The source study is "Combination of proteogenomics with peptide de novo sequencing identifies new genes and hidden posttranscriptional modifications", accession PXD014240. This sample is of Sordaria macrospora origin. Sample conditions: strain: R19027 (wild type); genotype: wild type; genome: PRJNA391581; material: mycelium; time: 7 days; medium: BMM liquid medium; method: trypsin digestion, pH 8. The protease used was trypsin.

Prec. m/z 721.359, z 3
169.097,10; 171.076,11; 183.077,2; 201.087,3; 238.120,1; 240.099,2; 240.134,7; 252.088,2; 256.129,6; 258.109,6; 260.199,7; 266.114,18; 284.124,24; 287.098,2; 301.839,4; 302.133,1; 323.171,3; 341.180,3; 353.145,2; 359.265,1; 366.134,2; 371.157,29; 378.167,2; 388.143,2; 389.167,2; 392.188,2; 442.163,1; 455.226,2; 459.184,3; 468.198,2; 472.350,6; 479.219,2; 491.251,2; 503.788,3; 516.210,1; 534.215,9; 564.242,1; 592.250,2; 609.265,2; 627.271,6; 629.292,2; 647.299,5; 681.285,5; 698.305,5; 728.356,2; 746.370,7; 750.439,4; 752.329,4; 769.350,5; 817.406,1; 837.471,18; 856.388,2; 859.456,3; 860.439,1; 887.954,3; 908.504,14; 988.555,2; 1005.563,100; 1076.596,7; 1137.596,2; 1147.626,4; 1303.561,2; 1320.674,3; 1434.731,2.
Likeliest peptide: (ac)-ASTSPAATNGDAAPASYDLVLK (very high, 99%)
Formula: C93H148N24O35 | Calculated monoisotopic mass: 2161.0539 Da | Bonds covered: 12 of 21 | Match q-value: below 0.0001 | Measured neutral mass: 2161.055 Da | Order not fixed by the main ion series: A1-S2, P5-D11, Y17-D18, L21-K22
Matched peaks:
169.097,10 = internal-PA; 171.076,11 = n/a; 183.077,2 = b2-H2O; 201.087,3 = b2; 238.120,1 = internal-SPA-H2O; 240.099,2 = n/a; 240.134,7 = internal-PAA; 252.088,2 = n/a; 256.129,6 = internal-SPA; 258.109,6 = internal-DAA; 260.199,7 = y2; 266.114,18 = n/a; 284.124,24 = b3-H2O; 287.098,2 = internal-NGD; 301.839,4 = n/a; 302.133,1 = b3; 323.171,3 = n/a; 341.180,3 = internal-PAAT; 353.145,2 = n/a; 359.265,1 = y3; 366.134,2 = n/a; 371.157,29 = b4-H2O; 378.167,2 = n/a; 388.143,2 = n/a; 389.167,2 = b4; 392.188,2 = n/a; 442.163,1 = n/a; 455.226,2 = internal-PAATN; 459.184,3 = n/a; 468.198,2 = n/a; 472.350,6 = y4; 479.219,2 = n/a; 491.251,2 = internal-YDLV; 503.788,3 = n/a; 516.210,1 = n/a; 534.215,9 = internal-PASYD; 564.242,1 = n/a; 592.250,2 = n/a; 609.265,2 = n/a; 627.271,6 = n/a; 629.292,2 = n/a; 647.299,5 = internal-PASYDL; 681.285,5 = n/a; 698.305,5 = n/a; 728.356,2 = n/a; 746.370,7 = n/a; 750.439,4 = y6; 752.329,4 = n/a; 769.350,5 = n/a; 817.406,1 = n/a; 837.471,18 = y7; 856.388,2 = n/a; 859.456,3 = n/a; 860.439,1 = n/a; 887.954,3 = n/a; 908.504,14 = y8; 988.555,2 = n/a; 1005.563,100 = y9; 1076.596,7 = y10; 1137.596,2 = n/a; 1147.626,4 = y11; 1303.561,2 = n/a; 1320.674,3 = n/a; 1434.731,2 = n/a.